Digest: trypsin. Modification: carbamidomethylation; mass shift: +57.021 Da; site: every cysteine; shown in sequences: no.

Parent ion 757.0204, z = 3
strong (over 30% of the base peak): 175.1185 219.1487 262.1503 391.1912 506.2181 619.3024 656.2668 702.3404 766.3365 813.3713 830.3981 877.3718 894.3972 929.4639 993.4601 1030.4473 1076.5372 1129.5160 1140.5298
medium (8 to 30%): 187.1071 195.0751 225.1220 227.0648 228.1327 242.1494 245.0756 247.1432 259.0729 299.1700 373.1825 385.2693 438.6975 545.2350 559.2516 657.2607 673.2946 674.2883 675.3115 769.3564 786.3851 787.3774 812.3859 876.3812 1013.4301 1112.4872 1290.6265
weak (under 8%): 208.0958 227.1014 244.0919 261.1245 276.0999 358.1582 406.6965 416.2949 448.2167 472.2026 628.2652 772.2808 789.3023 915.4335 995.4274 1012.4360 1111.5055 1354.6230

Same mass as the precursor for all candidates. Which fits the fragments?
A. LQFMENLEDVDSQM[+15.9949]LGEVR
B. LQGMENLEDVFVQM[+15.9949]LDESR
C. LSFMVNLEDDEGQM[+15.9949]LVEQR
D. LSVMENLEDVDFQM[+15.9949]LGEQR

Select B (LQGMENLEDVFVQM[+15.9949]LDESR). Matches (b and y ions) = 2 for A, 17 for B, 1 for C and 1 for D.

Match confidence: high, 99%
Interpreted peaks:
175.1185	y1+
219.1487	internal VF-CO
225.1220	b2-NH3+
227.0648	internal ED-H2O
228.1327	internal NL
242.1494	b2+
244.0919	internal EN
245.0756	internal ED
247.1432	internal VF
261.1245	internal M[+15.9949]L
262.1503	y2+
276.0999	internal QM[+15.9949]
299.1700	b3+
358.1582	internal LED
373.1825	y3-H2O+
391.1912	y3+
438.6975	y7-H2O++
472.2026	internal NLED
506.2181	y4+
559.2516	b5+
619.3024	y5+
656.2668	b6-NH3+
673.2946	b6+
702.3404	y6-CH4SO+
766.3365	y6+
769.3564	b7-NH3+
786.3851	b7+
830.3981	y7-CH4SO+
876.3812	y7-H2O+
877.3718	y7-NH3+
894.3972	y7+
929.4639	y8-CH4SO+
993.4601	y8+
1012.4360	b9-H2O+
1013.4301	b9-NH3+
1030.4473	b9+
1076.5372	y9-CH4SO+
1111.5055	b10-H2O+
1112.4872	b10-NH3+
1129.5160	b10+
1140.5298	y9+
1290.6265	y11-CH4SO+
1354.6230	y11+